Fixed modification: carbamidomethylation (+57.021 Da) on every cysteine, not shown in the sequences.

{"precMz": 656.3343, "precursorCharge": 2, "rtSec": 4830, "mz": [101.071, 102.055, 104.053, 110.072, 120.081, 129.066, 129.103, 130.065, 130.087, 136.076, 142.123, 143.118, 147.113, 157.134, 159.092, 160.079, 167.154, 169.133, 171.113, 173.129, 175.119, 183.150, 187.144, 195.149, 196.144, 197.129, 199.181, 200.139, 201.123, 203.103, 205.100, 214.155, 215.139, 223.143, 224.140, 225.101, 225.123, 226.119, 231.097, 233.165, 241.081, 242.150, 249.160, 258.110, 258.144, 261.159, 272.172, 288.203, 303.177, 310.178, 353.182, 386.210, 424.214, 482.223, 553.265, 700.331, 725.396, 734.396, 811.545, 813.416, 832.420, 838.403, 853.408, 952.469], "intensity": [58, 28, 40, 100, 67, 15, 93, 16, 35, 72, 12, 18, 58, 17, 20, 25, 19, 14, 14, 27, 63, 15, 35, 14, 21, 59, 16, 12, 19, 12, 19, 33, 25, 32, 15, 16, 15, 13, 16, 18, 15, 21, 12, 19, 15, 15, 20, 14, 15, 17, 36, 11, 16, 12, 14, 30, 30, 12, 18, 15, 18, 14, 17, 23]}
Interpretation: QLQEIFENYK - 0.99
Modified residues: none
Molecular formula: C60H90N14O19
Mass error: +2.6 ppm
Intensity explained: 39%
Protein: Nucleoprotein TPR (Tpr, F6ZDS4)
Species: Mus musculus
Annotated peaks:
- 101.071: a1
- 102.055: immonium E
- 120.081: immonium F
- 129.103: y1-H2O
- 130.087: y1-NH3
- 136.076: immonium Y
- 147.113: y1
- 214.155: a2
- 224.140: b2-H2O
- 225.123: b2-NH3
- 242.150: b2
- 310.178: y2
- 353.182: b3-NH3
- 424.214: y3
- 482.223: b4-NH3
- 553.265: y4
- 700.331: y5
- 813.416: y6

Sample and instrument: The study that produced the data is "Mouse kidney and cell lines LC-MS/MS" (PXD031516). The sample was sourced from Mus musculus. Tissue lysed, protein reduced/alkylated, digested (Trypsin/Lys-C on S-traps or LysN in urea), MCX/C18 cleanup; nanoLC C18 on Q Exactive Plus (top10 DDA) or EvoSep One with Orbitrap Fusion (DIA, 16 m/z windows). Sample details: genotype: wild type. Digestion enzyme: trypsin. Fragmentation method: HCD.